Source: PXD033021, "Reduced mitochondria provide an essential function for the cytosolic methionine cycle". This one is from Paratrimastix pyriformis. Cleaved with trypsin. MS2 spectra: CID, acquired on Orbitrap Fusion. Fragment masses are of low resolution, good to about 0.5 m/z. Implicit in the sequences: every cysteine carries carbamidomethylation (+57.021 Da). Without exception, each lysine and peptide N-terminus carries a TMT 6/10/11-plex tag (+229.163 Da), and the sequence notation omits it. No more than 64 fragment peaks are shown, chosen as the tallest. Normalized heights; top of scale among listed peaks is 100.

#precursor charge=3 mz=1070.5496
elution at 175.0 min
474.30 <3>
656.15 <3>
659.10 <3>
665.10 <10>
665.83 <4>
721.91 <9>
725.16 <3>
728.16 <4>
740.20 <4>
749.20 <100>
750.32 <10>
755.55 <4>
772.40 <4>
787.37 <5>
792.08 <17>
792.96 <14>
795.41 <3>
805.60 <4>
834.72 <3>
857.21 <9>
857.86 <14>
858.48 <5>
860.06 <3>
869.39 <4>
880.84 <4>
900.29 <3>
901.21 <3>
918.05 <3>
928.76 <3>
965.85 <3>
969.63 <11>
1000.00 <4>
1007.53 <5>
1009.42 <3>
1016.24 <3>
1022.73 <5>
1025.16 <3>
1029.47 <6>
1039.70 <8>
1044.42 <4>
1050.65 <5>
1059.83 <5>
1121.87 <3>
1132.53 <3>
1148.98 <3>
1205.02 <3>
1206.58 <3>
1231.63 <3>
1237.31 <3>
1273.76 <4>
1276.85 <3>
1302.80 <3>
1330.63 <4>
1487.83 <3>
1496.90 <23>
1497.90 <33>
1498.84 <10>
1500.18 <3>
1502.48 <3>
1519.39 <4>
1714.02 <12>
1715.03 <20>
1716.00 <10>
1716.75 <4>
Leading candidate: LEEWLEANDLTGLPPAVDQGWTADALR (confidence 90%)
Theoretical neutral mass: 3208.6243 Da; Bond coverage: 9 of 26; Protein: Myb-like domain-containing protein (PAPYR_1903, A0ABQ8UVJ3); Location: 1528-1554; Measured neutral mass: 3208.627 Da
Annotated peaks:
ion	m/z
y_4	474.30
b_10++	721.91
y_14++	749.20
b_4	787.37
y_15++	805.60
b_13++	857.86
b_6	1029.47
b_17++	1039.70
y_10	1132.53
y_11	1231.63
y_12	1302.80
y_14	1496.90
b_13	1714.02